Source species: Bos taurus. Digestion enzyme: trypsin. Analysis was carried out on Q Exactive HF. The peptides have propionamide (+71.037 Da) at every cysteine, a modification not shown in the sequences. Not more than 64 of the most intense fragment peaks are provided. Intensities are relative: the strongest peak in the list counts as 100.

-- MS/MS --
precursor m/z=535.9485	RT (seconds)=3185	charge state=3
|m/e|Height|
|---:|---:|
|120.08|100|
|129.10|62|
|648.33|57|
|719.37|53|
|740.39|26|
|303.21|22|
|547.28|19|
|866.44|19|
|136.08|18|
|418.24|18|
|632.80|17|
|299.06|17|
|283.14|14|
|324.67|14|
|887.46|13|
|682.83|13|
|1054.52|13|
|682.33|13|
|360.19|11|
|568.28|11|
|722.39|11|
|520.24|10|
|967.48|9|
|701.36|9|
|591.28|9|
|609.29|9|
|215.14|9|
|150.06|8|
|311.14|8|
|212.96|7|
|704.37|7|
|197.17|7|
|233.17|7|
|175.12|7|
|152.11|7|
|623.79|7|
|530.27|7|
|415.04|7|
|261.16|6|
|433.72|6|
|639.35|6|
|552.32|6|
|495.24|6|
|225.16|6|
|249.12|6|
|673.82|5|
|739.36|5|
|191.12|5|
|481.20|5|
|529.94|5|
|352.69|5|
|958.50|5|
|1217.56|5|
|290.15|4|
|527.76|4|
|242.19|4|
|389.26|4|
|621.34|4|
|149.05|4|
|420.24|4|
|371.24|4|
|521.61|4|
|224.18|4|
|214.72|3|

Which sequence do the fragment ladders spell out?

With a charge of 3+, the precursor at m/z 535.9485 amounts to 1604.824 Da as a neutral molecule.

Reading the y ions from the C-terminus, with water plus a proton (19.018) as the start:
y2 303.21: +284.19 = a gap that may be K + R (this step gives no order)
y3 418.24: +115.03 = D
y4 547.28: +129.04 = E
y5 648.33: +101.05 = T
y6 719.37: +71.04 = A
y7 866.44: +147.07 = F
y8 967.48: +101.04 = T
y9 1054.52: +87.04 = S
MH+ exceeds the last y ion by 551.31, corresponding to a gap that this step does not resolve

b ions: N-terminus first, starting mass one proton (1.007):
b2 242.19: +241.18 = a gap that may be K + L/I (this step gives no order)
b3 389.26: +147.07 = F
b4 552.32: +163.06 = Y
b5 639.35: +87.03 = S
b6 740.39: +101.04 = T
b7 887.46: +147.07 = F
b8 958.50: +71.04 = A

From these steps alone: <gap 241.18>FYSTFATED<gap 284.19>.

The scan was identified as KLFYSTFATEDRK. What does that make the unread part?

- KL: calculated 241.179, observed 241.18
- RK: calculated 284.196, observed 284.19
The whole peptide comes to 1604.820 Da, against 1604.824 measured.

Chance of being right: 0.99
What each peak is: y2 at 303.21; y2++ at 152.11; y3 at 418.24; y4 at 547.28; y5 at 648.33; y5++ at 324.67; y6 at 719.37; y6++ at 360.19; y7 at 866.44; y7++ at 433.72; y8 at 967.48; y9 at 1054.52; y9++ at 527.76; y10++ at 609.29; y11++ at 682.83; y12++ at 739.36; b2 at 242.19; b3 at 389.26; b4 at 552.32; b5 at 639.35; b6 at 740.39; b7 at 887.46; b8 at 958.50; b9++ at 530.27; y1-H2O at 129.10; y6-H2O at 701.36; y11-H2O++ at 673.82; b2-H2O at 224.18; b2-NH3 at 225.16; b3-H2O at 371.24; b5-H2O at 621.34; b6-H2O at 722.39; precursor-H2O+++ at 529.94; internal-LF-CO at 233.17; internal-TF at 249.12; internal-LF at 261.16; internal-FY-CO at 283.14; internal-FY at 311.14; imm F at 120.08; imm Y at 136.08